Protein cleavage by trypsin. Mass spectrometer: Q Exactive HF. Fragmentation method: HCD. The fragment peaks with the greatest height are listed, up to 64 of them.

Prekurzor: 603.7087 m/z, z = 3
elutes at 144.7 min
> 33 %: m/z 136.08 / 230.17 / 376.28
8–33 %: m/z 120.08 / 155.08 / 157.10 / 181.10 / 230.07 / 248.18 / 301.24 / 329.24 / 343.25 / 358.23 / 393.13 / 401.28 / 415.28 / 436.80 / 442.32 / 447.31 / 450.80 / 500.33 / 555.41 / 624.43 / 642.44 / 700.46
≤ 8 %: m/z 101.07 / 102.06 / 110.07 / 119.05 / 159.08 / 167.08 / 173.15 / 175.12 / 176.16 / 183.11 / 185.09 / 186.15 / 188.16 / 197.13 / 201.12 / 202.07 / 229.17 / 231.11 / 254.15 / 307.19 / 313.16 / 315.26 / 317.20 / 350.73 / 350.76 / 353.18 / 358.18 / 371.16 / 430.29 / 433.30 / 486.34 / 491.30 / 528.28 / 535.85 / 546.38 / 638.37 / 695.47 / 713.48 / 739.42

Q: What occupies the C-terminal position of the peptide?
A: K = lysine.

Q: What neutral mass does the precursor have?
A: Result 1808.104 Da; calc: (m/z − 1.00728) × 3.

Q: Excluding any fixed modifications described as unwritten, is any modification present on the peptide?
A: Yes, it carries a TMT 6/10/11-plex tag on the N-terminus, a TMT 6/10/11-plex tag on K2 and a TMT 6/10/11-plex tag on K10.

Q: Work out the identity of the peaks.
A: y1 +K[TMT6plex] 376.28 | y2 +D 491.30 | y3 +F 638.37 | y4 +T 739.42 | b1 +[TMT6plex]-L 343.25 | b2^2+ +K[TMT6plex] 350.76 | b3^2+ +E 415.28 | b4^2+ +A 450.80 | b5^2+ +V 500.33 | b6^2+ +A 535.85 | a1 315.26 | immonium E 102.06 | immonium F 120.08 | tag ion 230.17

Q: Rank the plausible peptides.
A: {"[TMT6plex]-LK[TMT6plex]EAVATFDK[TMT6plex]": "99%"}

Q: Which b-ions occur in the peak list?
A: b1, b2, b3, b4, b5 and b6.

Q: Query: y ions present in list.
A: y1, y2, y3 and y4.

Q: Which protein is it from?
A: Uncharacterized protein (EHUX00137_LOCUS11310, A0A7S3S0N5), residues 197 to 206 (shared; other genes: 1).

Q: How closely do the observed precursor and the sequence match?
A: m/z calculated: 603.7078. Resulting error: +1.5 ppm.